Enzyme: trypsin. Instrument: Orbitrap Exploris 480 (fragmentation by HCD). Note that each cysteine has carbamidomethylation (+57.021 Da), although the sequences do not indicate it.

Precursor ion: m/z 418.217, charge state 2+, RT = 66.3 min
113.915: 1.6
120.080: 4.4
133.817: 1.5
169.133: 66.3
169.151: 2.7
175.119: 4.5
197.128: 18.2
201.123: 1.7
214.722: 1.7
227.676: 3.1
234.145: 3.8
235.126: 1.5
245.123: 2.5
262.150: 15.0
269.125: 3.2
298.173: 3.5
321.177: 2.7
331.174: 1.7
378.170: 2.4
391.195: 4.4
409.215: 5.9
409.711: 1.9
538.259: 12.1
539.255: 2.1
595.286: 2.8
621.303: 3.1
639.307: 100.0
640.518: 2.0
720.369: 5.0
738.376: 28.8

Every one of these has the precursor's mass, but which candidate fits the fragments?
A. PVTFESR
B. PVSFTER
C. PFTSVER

A
Matched b and y ion counts: 8 for A, 4 for B and 2 for C.

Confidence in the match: confident
Marked peaks: 639.31 (y5), 169.13 (a2), 738.38 (y6), 197.13 (b2), 262.15 (y2), 538.26 (y4), 409.22 (prec-H2O++), 720.37 (y6-H2O), 175.12 (y1), 391.20 (y3), 120.08 (imm. F), 298.17 (b3), 621.30 (y5-H2O), 245.12 (y2-NH3), 201.12 (internal VT)